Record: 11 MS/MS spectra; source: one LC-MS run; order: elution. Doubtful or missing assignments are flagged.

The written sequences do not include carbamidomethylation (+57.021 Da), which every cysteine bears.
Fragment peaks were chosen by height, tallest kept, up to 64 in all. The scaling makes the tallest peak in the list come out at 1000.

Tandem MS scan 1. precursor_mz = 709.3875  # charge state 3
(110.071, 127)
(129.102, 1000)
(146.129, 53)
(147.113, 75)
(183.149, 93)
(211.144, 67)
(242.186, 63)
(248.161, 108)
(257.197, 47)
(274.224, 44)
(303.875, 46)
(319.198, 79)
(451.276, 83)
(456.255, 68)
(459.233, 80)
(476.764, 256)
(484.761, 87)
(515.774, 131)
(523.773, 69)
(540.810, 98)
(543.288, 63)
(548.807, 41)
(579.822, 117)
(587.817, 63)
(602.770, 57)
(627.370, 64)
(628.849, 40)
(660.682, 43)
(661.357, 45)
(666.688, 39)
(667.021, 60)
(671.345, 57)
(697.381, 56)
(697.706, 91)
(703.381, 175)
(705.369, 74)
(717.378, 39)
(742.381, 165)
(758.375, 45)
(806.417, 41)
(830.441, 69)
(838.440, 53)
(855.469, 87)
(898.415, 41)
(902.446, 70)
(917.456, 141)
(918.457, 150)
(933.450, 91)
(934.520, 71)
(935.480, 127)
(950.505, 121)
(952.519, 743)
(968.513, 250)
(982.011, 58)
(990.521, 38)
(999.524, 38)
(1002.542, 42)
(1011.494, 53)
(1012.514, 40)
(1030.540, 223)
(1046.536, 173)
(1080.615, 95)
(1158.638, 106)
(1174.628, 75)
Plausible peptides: not identified

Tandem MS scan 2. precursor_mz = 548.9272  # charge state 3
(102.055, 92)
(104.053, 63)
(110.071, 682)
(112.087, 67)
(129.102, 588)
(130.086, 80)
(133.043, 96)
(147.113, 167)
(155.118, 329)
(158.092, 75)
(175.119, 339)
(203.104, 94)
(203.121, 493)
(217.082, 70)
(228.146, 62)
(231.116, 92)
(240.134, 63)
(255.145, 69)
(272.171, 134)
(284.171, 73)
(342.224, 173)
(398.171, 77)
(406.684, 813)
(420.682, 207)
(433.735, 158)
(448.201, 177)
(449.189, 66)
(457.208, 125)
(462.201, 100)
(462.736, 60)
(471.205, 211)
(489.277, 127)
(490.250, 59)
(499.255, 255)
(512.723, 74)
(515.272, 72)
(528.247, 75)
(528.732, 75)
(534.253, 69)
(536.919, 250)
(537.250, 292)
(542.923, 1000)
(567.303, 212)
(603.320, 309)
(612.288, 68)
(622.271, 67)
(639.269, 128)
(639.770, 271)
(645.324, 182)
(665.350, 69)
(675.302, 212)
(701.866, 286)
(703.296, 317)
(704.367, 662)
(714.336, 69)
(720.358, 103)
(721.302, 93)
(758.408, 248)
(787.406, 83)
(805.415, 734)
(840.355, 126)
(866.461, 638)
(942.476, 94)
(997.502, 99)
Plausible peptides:
  RAPW[+31.9898]CHTTNSQVR, probability 0.85
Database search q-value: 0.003; From protein: Plasminogen (PLG, P00747); Taxon: Homo sapiens
Explained peaks: immonium H = 110.07, immonium R-NH3 = 112.09, immonium C(cam) = 133.04, y1-NH3 = 158.09, y1 = 175.12, internal TT = 203.10, b2 = 228.15, b6++ = 420.68, b7-H2O++ = 462.20, y8-H2O++ = 462.74, b7++ = 471.21, y4 = 489.28, b8-H2O++ = 512.72, precursor-H2O+++ = 542.92, y5 = 603.32, b10++ = 622.27, a5 = 675.30, b5 = 703.30, y6 = 704.37, y7-H2O = 787.41, y7 = 805.42, b6 = 840.36, y8 = 942.48

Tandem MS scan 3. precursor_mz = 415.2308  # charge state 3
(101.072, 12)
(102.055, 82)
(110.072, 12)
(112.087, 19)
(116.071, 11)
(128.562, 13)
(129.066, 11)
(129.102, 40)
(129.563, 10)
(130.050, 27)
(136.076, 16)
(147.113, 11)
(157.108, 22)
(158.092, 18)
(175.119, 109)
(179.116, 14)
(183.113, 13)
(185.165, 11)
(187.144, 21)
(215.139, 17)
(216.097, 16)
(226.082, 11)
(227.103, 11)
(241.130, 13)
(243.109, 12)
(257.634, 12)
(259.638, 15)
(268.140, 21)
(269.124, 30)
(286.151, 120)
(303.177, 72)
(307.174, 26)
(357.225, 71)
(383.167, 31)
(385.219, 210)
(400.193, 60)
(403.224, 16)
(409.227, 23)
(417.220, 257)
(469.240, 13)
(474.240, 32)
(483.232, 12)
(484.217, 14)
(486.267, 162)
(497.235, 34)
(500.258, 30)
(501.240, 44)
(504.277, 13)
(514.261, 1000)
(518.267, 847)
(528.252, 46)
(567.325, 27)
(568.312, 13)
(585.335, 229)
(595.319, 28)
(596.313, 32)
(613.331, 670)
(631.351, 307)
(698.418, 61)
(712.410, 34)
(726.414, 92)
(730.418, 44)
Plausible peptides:
  RQ[+0.9840]VEVLTNQR, probability 0.99
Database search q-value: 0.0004; From protein: Desmin (DES, P17661); Taxon: Homo sapiens
Explained peaks: immonium Q = 101.07, immonium E = 102.06, immonium R-NH3 = 112.09, y1-H2O = 157.11, y1-NH3 = 158.09, y1 = 175.12, internal LT-CO = 187.14, internal LT = 215.14, internal TN = 216.10, internal NQ = 243.11, b4++ = 257.63, y4++ = 259.64, b2-H2O = 268.14, b2-NH3 = 269.12, b2 = 286.15, y2 = 303.18, a3 = 357.23, b3 = 385.22, y3-NH3 = 400.19, precursor-H2O+++ = 409.23, y3 = 417.22, a4 = 486.27, b4-NH3 = 497.24, y4-H2O = 500.26, y4-NH3 = 501.24, b4 = 514.26, y4 = 518.27, a5 = 585.34, b5-H2O = 595.32, b5 = 613.33, y5 = 631.35, a6 = 698.42, y6-H2O = 712.41, b6 = 726.41, y6 = 730.42

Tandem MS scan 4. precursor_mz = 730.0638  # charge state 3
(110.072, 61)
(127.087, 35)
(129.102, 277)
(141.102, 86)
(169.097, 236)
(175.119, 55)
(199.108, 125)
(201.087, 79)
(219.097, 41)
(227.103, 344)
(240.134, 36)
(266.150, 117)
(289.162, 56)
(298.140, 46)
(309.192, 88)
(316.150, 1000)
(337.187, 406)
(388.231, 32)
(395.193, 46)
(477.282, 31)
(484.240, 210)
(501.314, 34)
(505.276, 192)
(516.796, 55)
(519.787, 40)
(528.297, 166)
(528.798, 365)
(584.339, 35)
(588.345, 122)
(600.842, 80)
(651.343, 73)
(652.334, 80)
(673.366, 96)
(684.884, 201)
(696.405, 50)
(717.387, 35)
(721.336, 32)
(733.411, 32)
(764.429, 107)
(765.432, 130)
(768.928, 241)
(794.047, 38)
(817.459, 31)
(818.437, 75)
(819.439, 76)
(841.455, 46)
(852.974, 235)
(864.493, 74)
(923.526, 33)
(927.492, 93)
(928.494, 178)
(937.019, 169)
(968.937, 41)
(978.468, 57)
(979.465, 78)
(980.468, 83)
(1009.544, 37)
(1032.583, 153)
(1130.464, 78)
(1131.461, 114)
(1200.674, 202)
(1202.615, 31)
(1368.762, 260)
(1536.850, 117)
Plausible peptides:
  KEAAKPAPAPAPAPAPAPAPAPEA, probability 0.90
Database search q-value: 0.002; From protein: Myosin light chain 4 (MYL4, P12829); Taxon: Homo sapiens
Explained peaks: internal PA-CO = 141.10, internal PA = 169.10, internal PE-CO = 199.11, y2-H2O = 201.09, y2 = 219.10, internal PE = 227.10, b2-H2O = 240.13, internal PAP = 266.15, y3-H2O = 298.14, y3 = 316.15, internal PAPA = 337.19, b8-H2O++ = 388.23, internal PAPE = 395.19, y5 = 484.24, internal PAPAPA = 505.28, b11++ = 516.80, b13++ = 600.84, y7 = 652.33, b15++ = 684.88, b7 = 696.41, b16++ = 733.41, b17++ = 768.93, b18++ = 817.46, b19++ = 852.97, b9 = 864.49, b21++ = 937.02, b11 = 1032.58, b13 = 1200.67, b15 = 1368.76, b17 = 1536.85

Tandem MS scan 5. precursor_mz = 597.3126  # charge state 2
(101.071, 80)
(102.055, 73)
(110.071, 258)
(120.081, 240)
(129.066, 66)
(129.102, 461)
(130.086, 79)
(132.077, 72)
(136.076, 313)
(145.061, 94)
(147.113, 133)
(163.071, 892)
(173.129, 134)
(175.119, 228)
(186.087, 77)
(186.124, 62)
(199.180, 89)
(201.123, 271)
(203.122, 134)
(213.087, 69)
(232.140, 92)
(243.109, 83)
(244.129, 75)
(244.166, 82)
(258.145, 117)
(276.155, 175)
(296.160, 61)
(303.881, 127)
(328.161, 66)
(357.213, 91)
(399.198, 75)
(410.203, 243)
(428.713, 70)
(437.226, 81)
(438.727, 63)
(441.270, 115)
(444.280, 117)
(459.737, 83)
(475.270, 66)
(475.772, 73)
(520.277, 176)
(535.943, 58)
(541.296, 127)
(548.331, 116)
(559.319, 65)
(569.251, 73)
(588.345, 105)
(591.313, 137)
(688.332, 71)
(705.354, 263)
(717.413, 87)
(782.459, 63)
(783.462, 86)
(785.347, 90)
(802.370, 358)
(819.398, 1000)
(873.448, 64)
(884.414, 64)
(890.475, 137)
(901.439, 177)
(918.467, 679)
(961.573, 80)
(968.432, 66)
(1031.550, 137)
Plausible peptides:
  KDLYANNVLSG, probability 0.99
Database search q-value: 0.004
Explained peaks: immonium Y = 136.08, y2-H2O = 145.06, y2 = 163.07, internal LS-CO = 173.13, internal AN = 186.09, internal LS = 201.12, b2 = 244.13, y3-H2O = 258.15, y3 = 276.16, b5++ = 296.16, internal NNV = 328.16, b3 = 357.21, internal ANNV = 399.20, b7++ = 410.20, b8++ = 459.74, b4 = 520.28, b5 = 591.31, b6-NH3 = 688.33, b6 = 705.35, b7-NH3 = 802.37, b7 = 819.40, a8 = 890.48, b8-NH3 = 901.44, b8 = 918.47, b9 = 1031.55

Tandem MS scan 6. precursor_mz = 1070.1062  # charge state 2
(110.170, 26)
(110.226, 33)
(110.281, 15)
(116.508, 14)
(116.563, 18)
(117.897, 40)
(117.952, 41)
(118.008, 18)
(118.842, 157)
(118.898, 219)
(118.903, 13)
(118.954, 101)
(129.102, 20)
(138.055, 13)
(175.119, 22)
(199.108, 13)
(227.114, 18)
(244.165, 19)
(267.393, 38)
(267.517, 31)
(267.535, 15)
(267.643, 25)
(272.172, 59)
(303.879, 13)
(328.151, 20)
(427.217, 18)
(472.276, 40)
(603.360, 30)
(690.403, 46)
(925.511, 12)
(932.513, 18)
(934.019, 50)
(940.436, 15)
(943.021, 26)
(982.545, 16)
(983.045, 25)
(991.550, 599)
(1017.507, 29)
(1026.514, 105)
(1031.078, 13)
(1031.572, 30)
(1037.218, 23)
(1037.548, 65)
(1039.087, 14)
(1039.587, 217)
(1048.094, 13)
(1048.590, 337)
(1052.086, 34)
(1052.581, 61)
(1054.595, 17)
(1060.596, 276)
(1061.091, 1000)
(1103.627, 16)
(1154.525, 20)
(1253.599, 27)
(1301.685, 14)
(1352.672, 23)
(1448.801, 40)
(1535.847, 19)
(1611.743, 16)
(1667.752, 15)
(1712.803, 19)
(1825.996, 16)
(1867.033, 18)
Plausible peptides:
  SRVLFPLGLGHAAEYVRPR with an M+1 precursor, probability 0.60
Explained peaks: y1 = 175.12, b2-NH3 = 227.11, y2 = 272.17, b5 = 603.36, y5 = 690.40, b17-NH3++ = 925.51, b17++ = 934.02, b18++ = 982.55, b18++ iso1 = 983.05, precursor-H2O++ = 1060.60, precursor-NH3++ = 1061.09, b14 = 1448.80, y14 = 1535.85, b17 = 1867.03

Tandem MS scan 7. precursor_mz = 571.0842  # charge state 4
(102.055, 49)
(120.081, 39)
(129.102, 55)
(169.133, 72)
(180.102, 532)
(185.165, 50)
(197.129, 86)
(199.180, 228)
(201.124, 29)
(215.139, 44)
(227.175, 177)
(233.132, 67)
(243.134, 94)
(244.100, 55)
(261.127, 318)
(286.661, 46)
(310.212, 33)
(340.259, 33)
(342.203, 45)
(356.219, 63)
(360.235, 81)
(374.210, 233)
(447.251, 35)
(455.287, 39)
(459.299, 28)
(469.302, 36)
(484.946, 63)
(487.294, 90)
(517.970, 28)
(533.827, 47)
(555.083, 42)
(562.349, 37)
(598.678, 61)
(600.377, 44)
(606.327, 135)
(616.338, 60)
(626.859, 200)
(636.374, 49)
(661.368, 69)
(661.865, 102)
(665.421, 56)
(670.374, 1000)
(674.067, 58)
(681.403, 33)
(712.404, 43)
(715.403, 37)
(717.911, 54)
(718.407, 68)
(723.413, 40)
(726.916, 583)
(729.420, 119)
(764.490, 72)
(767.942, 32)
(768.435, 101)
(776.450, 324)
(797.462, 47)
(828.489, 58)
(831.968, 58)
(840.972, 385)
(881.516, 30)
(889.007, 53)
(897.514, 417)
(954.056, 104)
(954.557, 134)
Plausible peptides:
  LM[+15.9949]LLLEVISGERLPKPDRGK with an M+1 precursor, probability 0.99
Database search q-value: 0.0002; From protein: Alpha-actinin-2 (ACTN2, P35609); Taxon: Homo sapiens
Explained peaks: immonium E = 102.06, y1-H2O = 129.10, b2-CH4SO = 197.13, internal LL-CO = 199.18, internal IS = 201.12, internal LE-CO = 215.14, internal LL = 227.18, a2 = 233.13, internal LE = 243.13, b2 = 261.13, y5++ = 286.66, b3-CH4SO = 310.21, internal LLL = 340.26, internal LEV = 342.20, y9+++ = 356.22, y3 = 360.24, b3 = 374.21, y12+++ = 447.25, internal LLEV = 455.29, a4 = 459.30, internal LLLE = 469.30, y13+++ = 484.95, b4 = 487.29, y14+++ = 517.97, y9++ = 533.83, y16+++ = 598.68, b5 = 600.38, y11++ = 626.86, y17+++ = 636.37, y12-H2O++ = 661.37, y12-NH3++ = 661.87, b6-CH4SO = 665.42, y12++ = 670.37, y18+++ = 674.07, y13-H2O++ = 717.91, y13-NH3++ = 718.41, y13++ = 726.92, b6 = 729.42, b7-CH4SO = 764.49, y14-NH3++ = 767.94, y14++ = 776.45, y7 = 797.46, b7 = 828.49, y15-H2O++ = 831.97, y15++ = 840.97, y16-NH3++ = 889.01, y16++ = 897.51, y17++ = 954.06, y17++ iso1 = 954.56

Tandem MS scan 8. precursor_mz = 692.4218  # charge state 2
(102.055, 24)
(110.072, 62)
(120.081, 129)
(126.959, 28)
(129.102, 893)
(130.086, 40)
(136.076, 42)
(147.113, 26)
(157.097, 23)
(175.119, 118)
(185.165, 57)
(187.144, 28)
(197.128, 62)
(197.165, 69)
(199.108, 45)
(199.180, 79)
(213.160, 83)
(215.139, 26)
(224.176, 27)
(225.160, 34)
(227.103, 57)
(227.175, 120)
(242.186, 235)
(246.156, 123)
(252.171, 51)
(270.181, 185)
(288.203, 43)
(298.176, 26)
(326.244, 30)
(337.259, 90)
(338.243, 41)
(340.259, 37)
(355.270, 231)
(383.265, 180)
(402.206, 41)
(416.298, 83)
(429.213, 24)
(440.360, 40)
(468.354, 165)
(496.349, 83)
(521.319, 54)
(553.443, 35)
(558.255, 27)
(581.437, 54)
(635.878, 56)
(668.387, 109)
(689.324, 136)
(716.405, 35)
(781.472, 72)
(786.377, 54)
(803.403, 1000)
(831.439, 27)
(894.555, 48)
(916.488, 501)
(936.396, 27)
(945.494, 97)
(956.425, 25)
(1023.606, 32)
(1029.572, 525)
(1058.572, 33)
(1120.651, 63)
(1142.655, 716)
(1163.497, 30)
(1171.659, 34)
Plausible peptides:
  LKLLLPW[+31.9898]LEAR, probability 0.85
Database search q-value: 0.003; From protein: Clathrin heavy chain 1 (CLTC, Q00610); Taxon: Homo sapiens
Explained peaks: immonium E = 102.06, y1 = 175.12, internal LL-CO = 199.18, b2-H2O = 224.18, b2-NH3 = 225.16, internal LL = 227.18, b2 = 242.19, y2 = 246.16, b3-H2O = 337.26, b3-NH3 = 338.24, internal LLL = 340.26, b3 = 355.27, y6++ = 402.21, internal LPW[+31.9898] = 429.21, a4 = 440.36, b4 = 468.35, a5 = 553.44, internal PW[+31.9898]LE = 558.26, b5 = 581.44, y10++ = 635.88, y5-NH3 = 689.32, y6-NH3 = 786.38, y6 = 803.40, y7 = 916.49, y8 = 1029.57, y9 = 1142.66

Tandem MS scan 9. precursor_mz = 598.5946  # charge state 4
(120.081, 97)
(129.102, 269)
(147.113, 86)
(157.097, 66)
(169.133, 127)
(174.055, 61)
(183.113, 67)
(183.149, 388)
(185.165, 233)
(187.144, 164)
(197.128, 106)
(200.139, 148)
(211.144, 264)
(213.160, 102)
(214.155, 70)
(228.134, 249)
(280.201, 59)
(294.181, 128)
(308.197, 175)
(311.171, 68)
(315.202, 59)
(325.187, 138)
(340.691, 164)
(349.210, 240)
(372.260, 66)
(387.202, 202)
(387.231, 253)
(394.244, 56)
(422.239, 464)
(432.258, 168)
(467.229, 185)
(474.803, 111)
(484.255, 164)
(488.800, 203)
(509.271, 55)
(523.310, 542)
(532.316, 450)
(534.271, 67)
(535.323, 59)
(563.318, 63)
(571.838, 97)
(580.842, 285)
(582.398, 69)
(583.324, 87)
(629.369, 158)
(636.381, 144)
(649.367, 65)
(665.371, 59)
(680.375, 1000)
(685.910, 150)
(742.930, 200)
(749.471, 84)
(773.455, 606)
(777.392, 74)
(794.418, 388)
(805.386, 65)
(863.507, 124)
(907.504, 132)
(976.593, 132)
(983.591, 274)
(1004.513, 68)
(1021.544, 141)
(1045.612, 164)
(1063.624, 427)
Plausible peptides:
  SKVAHILNISPPLNLNPVW[+3.9949]FK, probability 0.90
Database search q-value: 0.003; From protein: Hydroxysteroid dehydrogenase-like protein 2 (HSDL2, Q6YN16); Taxon: Homo sapiens
Explained peaks: immonium F = 120.08, y1-H2O = 129.10, y1 = 147.11, internal PV-CO = 169.13, internal PL-CO = 183.15, internal PV = 197.13, internal LN-CO = 200.14, internal PL = 211.14, internal LN = 228.13, y2 = 294.18, internal PPL = 308.20, internal NPV = 311.17, b3 = 315.20, internal PLN = 325.19, y5++ = 340.69, internal PVW[+3.9949] = 387.20, internal PPLN = 422.24, b8++ = 432.26, y3-NH3 = 467.23, y3 = 484.26, b9++ = 488.80, b10-H2O++ = 523.31, b10++ = 532.32, internal PVW[+3.9949]F = 534.27, internal PPLNL = 535.32, b11-H2O++ = 571.84, b11++ = 580.84, y4 = 583.32, b12++ = 629.37, b6 = 636.38, internal PPLNLN = 649.37, y5 = 680.38, b13++ = 685.91, b14++ = 742.93, b7 = 749.47, y6-NH3 = 777.39, y6 = 794.42, b8 = 863.51, y7 = 907.50, b9 = 976.59, y8-NH3 = 1004.51, y8 = 1021.54, b10-H2O = 1045.61, b10 = 1063.62

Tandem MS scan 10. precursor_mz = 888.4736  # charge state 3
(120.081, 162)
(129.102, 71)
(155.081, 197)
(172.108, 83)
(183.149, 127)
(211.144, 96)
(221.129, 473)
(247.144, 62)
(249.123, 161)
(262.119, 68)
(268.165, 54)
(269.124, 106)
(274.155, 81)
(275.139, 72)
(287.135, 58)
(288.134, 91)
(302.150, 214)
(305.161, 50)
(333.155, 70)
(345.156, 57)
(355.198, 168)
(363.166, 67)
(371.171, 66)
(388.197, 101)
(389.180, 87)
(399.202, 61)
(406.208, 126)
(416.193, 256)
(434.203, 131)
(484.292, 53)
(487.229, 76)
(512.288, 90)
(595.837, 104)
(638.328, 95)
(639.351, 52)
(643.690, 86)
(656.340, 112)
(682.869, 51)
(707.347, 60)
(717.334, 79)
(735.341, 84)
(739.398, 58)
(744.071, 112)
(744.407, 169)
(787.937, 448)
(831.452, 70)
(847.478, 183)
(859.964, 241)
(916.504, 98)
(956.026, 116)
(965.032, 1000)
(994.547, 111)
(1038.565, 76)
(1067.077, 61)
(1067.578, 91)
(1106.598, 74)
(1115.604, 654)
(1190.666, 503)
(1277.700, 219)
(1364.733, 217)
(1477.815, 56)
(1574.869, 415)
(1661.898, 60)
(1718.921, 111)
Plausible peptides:
  TFGGAPGFPLGSPLSSPVFPR[+28.0313]AGFGSK, probability 0.80
Explained peaks: immonium F = 120.08, y1-H2O = 129.10, internal PG = 155.08, internal PL-CO = 183.15, internal PL = 211.14, a2 = 221.13, internal VF = 247.14, b2 = 249.12, internal FGG = 262.12, internal PLG = 268.17, y6-NH3++ = 275.14, b3-H2O = 288.13, internal PGF = 302.15, internal FGGA = 333.16, b4-H2O = 345.16, internal PLGS = 355.20, b4 = 363.17, internal PGFP = 399.20, a5 = 406.21, b5-H2O = 416.19, b5 = 434.20, internal PGFPL = 512.29, y11++ = 595.84, y12++ = 639.35, y13++ = 682.87, a8 = 707.35, b8-H2O = 717.33, b8 = 735.34, y15++ = 787.94, y16++ = 831.45, y8 = 847.48, y17++ = 859.96, y18++ = 916.50, y19-H2O++ = 956.03, y19++ = 965.03, y9 = 994.55, y20++ = 1038.57, y21++ = 1067.08, y21++ iso1 = 1067.58, y22-H2O++ = 1106.60, y22++ = 1115.60, y11 = 1190.67, y12 = 1277.70, y13 = 1364.73, y14 = 1477.82, y15 = 1574.87, y16 = 1661.90, y17 = 1718.92

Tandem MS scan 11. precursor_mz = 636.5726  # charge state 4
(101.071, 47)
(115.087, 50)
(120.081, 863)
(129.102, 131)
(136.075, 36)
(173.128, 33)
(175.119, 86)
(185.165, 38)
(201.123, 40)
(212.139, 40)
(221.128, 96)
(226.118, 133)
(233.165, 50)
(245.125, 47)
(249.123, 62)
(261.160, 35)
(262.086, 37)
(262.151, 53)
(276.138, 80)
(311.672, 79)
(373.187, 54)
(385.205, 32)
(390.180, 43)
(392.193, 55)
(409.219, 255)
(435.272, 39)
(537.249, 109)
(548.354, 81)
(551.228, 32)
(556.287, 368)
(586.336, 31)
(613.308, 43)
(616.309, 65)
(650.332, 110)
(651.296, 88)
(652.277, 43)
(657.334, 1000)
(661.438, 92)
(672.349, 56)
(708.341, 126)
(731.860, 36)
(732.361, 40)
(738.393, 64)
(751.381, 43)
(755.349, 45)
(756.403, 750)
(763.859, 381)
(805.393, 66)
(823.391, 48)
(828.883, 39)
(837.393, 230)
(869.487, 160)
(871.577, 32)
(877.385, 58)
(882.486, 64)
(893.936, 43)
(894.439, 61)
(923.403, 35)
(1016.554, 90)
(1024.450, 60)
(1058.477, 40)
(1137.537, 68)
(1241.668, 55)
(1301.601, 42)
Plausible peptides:
  M[+15.9949]KNFITCFKDPQFLVTFFSR with an M+1 precursor, probability 0.98
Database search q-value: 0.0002; From protein: UPF0598 protein C8orf82 (C8orf82, Q6P1X6); Taxon: Homo sapiens
Explained peaks: immonium Q = 101.07, immonium F = 120.08, internal VT-CO = 173.13, y1 = 175.12, internal VT = 201.12, b2-CH4SO = 212.14, internal TF-CO = 221.13, internal PQ = 226.12, internal FI-CO = 233.17, y2-NH3 = 245.13, internal TF = 249.12, internal FI = 261.16, internal TC = 262.09, y2 = 262.15, b2 = 276.14, internal PQF = 373.19, b3 = 390.18, y3-NH3 = 392.19, y3 = 409.22, b4 = 537.25, internal CFKD = 551.23, y4 = 556.29, b5-CH4SO = 586.34, b5 = 650.33, y5 = 657.33, y6-H2O = 738.39, b6 = 751.38, b12-NH3++ = 755.35, y6 = 756.40, b12++ = 763.86, b13-NH3++ = 828.88, b13++ = 837.39, y7 = 869.49, b14++ = 893.94, b14++ iso1 = 894.44, y8 = 1016.55, b8 = 1058.48, y10 = 1241.67, b10 = 1301.60

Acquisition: The sample was prepared from Homo sapiens. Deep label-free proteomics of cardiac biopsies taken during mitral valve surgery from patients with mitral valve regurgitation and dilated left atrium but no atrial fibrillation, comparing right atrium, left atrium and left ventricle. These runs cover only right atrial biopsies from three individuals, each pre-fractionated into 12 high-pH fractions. Recorded for this sample: material: right atrium biopsy; clinical group: mitral valve regurgitation; fraction: 7. Digest: trypsin. Instrument: Q Exactive; fragmentation: HCD.